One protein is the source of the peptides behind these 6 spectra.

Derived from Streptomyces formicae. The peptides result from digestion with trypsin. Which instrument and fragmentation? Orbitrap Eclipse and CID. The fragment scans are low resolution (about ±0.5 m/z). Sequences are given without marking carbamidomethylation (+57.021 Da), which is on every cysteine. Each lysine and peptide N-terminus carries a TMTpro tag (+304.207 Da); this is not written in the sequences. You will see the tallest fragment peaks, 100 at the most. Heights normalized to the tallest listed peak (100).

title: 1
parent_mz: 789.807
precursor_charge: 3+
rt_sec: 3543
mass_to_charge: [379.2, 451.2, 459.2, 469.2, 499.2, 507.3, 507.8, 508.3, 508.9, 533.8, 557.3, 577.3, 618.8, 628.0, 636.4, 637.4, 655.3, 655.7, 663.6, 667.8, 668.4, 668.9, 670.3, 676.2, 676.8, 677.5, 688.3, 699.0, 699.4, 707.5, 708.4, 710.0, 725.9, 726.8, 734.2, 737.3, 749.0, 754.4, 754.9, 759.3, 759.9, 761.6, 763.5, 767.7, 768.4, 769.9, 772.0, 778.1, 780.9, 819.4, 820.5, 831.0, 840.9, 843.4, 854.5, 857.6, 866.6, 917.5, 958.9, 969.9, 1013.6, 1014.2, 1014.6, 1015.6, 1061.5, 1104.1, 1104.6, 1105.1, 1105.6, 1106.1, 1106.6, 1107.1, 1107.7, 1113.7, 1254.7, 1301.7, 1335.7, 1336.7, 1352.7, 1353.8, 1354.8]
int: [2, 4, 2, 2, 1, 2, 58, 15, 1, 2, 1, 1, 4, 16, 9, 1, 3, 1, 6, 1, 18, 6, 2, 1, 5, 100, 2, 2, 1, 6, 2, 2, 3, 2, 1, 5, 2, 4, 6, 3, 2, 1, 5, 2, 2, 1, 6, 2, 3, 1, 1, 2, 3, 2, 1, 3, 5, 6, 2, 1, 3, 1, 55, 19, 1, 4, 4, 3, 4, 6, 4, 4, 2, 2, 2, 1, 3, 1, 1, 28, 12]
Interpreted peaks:
ion	m/z
y1	451.2
y3	636.4
y4	707.5
y6	917.5
y7	1014.6
y7++	507.8
b4++	533.8
b6++	628.0
b7	1353.8
b7++	677.5
b8++	725.9
b10++	831.0
b11++	866.6
b7-H2O	1335.7
b7-H2O++	668.4
b11-H2O++	857.6
y3 iso1	637.4
y4 iso1	708.4
y7 iso1	1015.6
b7-H2O iso1	1336.7
b7 iso1	1354.8
Peptide: KAEESTVPPLAGQK, probability 0.98

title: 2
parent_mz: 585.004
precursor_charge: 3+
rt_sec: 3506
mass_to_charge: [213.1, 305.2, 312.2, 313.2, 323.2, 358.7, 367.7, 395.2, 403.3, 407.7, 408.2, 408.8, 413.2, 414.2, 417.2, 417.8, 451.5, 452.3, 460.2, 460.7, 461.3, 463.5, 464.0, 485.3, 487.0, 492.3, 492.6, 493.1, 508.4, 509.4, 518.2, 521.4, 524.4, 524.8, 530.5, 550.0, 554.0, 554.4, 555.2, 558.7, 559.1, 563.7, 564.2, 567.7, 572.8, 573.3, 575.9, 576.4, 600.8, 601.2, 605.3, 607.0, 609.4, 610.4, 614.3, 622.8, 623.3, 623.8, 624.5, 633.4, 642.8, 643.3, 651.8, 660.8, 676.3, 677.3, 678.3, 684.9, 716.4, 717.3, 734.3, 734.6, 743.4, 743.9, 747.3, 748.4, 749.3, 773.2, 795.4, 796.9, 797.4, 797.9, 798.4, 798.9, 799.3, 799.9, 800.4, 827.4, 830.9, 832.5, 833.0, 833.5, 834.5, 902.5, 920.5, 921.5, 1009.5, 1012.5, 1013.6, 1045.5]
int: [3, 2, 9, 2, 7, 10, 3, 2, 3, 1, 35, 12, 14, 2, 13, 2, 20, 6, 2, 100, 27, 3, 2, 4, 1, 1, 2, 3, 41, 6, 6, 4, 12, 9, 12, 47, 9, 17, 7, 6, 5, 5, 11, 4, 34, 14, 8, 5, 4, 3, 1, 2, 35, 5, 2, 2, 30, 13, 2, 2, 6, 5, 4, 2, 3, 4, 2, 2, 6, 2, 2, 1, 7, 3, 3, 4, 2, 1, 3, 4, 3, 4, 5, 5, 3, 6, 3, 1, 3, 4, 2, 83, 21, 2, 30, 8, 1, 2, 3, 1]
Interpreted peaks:
ion	m/z
y1	451.5
y2	508.4
y3	609.4
y6	920.5
y6++	460.7
b5	833.5
b5++	417.2
b8++	572.8
b9++	623.3
b5-H2O++	408.2
y1 iso1	452.3
y2 iso1	509.4
y3 iso1	610.4
b5 iso1	834.5
y6 iso1	921.5
Peptide: EQATVPDVTGK, probability 0.99

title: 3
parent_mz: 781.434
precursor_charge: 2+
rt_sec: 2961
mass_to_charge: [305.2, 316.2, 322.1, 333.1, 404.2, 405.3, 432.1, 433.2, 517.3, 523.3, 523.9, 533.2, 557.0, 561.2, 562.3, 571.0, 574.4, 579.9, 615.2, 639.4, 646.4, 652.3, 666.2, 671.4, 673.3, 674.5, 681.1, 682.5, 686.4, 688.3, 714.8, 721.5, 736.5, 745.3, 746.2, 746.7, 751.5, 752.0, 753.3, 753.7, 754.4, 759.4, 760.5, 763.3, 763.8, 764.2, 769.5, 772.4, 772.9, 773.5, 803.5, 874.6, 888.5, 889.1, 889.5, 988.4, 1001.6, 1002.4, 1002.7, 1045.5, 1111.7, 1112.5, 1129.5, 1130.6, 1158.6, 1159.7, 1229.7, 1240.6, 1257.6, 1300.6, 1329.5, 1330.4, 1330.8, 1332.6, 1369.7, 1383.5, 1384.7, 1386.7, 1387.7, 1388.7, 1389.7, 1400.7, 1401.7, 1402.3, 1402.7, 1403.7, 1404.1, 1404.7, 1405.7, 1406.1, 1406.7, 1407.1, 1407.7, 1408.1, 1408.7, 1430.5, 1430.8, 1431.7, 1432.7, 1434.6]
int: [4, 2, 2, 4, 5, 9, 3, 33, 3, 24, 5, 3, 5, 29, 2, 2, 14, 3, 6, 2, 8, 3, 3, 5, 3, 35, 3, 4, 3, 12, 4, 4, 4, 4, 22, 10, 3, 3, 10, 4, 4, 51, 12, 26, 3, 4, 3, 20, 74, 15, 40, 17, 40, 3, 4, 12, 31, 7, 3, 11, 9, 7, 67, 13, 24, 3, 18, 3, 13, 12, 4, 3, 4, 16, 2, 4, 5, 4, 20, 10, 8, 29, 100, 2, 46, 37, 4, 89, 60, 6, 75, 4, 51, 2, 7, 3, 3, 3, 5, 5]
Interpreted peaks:
ion	m/z
y3	333.1
y4	404.2
y5	517.3
y6	574.4
y7	688.3
y8	759.4
y9	888.5
y10	1001.6
y11	1129.5
b1	433.2
b2	561.2
b3	674.5
b4	803.5
b5	874.6
b6	988.4
b7	1045.5
b8	1158.6
b9	1229.7
b10	1300.6
b11	1387.7
y3-NH3	316.2
y7-NH3	671.4
y11-H2O	1111.7
b11-H2O	1369.7
a1	405.3
a2	533.2
a3	646.4
prec-H2O++	772.9
b2 iso1	562.3
y8 iso1	760.5
y11 iso1	1130.6
b8 iso1	1159.7
b11 iso1	1388.7
Peptide: QQIEANGLAASR, probability 0.99

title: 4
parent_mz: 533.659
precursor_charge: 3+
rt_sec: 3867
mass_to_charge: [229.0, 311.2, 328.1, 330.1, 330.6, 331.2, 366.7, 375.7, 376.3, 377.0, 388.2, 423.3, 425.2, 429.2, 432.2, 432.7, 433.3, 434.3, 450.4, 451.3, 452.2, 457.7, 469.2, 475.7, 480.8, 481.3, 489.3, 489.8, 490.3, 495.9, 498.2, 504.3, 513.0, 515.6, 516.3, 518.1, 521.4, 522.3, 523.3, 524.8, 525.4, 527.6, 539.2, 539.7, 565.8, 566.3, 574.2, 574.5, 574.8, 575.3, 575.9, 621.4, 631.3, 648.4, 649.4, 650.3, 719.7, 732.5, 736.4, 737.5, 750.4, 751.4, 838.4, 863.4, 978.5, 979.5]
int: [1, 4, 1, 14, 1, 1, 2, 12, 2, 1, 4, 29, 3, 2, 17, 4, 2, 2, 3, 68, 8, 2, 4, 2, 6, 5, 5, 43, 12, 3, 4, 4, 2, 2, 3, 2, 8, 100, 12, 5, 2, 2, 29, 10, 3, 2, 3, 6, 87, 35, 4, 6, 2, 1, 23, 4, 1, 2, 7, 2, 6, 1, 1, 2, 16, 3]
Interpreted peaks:
ion	m/z
y1	451.3
y2	522.3
y3	621.4
y3++	311.2
y4	736.4
y5++	425.2
y7++	525.4
b4	649.4
b5	750.4
b5++	375.7
b6	863.4
b6++	432.2
b7	978.5
b7++	489.8
b8++	539.2
b9++	574.8
y1-NH3	434.3
y2-H2O	504.3
y7-H2O++	516.3
b5-H2O	732.5
b6-H2O++	423.3
b7-H2O++	480.8
y1 iso1	452.2
y2 iso1	523.3
b4 iso1	650.3
y4 iso1	737.5
b5 iso1	751.4
b7 iso1	979.5
Peptide: GSTVTLDVAK, probability 0.99

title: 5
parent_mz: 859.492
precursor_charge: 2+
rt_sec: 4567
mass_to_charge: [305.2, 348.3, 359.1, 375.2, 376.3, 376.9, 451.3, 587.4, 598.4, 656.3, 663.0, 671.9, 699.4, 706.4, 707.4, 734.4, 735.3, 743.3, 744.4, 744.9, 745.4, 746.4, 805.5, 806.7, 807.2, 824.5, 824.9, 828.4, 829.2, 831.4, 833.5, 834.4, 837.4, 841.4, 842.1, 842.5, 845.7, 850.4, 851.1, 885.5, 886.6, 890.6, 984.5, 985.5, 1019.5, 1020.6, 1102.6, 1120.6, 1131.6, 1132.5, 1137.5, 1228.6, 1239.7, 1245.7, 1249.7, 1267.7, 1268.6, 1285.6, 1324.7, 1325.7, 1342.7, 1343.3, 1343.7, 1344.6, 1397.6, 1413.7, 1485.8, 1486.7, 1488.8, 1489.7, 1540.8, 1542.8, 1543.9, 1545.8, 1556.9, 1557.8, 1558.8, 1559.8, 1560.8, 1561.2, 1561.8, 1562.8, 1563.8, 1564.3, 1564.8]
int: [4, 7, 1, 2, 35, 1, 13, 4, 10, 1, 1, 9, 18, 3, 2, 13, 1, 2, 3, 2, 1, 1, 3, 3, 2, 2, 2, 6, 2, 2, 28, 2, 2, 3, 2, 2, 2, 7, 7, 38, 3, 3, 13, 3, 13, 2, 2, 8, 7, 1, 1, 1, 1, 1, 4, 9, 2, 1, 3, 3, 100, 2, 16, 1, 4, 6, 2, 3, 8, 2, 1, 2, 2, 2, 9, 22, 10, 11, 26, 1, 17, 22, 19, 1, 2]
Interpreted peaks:
ion	m/z
y1	451.3
y2	598.4
y3	699.4
y4	828.4
y5	885.5
y6	984.5
y7	1131.6
y9	1342.7
y9++	671.9
b1	376.3
b3	587.4
b4	734.4
b5	833.5
b6	890.6
b7	1019.5
b8	1120.6
b9	1267.7
y9-H2O	1324.7
y9-NH3	1325.7
b9-H2O	1249.7
a1	348.3
a4	706.4
a5	805.5
prec-H2O++	850.4
b4 iso1	735.3
y4 iso1	829.2
b5 iso1	834.4
y5 iso1	886.6
y6 iso1	985.5
b7 iso1	1020.6
y7 iso1	1132.5
b9 iso1	1268.6
Peptide: APNFVGETFK, probability 0.99

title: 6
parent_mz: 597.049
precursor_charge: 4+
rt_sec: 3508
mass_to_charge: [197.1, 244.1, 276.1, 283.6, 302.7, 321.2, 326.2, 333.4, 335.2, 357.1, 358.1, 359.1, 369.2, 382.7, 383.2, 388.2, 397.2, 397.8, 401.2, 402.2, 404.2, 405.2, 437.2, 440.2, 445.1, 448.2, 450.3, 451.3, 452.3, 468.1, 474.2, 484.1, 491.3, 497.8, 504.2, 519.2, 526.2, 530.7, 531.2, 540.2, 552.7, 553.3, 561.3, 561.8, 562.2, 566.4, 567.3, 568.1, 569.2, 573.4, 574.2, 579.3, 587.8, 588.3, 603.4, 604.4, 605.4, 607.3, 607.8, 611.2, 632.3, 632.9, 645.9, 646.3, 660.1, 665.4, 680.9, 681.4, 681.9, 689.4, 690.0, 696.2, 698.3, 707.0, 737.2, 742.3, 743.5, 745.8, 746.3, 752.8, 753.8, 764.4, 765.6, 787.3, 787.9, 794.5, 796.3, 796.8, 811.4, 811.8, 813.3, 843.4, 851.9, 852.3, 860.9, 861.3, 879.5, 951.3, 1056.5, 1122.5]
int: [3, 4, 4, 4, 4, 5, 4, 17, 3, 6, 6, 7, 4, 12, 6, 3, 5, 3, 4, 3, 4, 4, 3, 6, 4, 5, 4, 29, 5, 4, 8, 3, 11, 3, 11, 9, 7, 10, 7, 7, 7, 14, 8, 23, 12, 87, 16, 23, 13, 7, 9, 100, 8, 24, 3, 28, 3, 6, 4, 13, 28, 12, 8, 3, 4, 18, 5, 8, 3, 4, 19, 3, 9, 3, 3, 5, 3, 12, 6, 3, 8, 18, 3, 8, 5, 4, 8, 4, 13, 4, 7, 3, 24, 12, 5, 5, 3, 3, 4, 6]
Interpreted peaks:
ion	m/z
y1	451.3
y2	566.4
y3	665.4
y3++	333.4
y4	794.5
y9++	632.3
y10++	690.0
y12++	811.4
b2	491.3
b3	604.4
b4	764.4
b4++	382.7
b5	879.5
b7	1122.5
b7++	561.8
b9++	645.9
b11++	745.8
b12++	796.3
b13-H2O++	851.9
y1 iso1	452.3
y2 iso1	567.3
b3 iso1	605.4
b4 iso1	765.6
Peptide: GEICDQDPAAETEVDK, probability 0.99

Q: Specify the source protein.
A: non-specific serine/threonine protein kinase (KY5_4098c, A0A291QC80).

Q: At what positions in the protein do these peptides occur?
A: APNFVGETFK (377-386), GEICDQDPAAETEVDK (413-428), GSTVTLDVAK (497-506), EQATVPDVTGK (509-519), QQIEANGLAASR (526-537), KAEESTVPPLAGQK (574-587).

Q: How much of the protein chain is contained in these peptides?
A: Out of 669 residues, 73; that is 11%.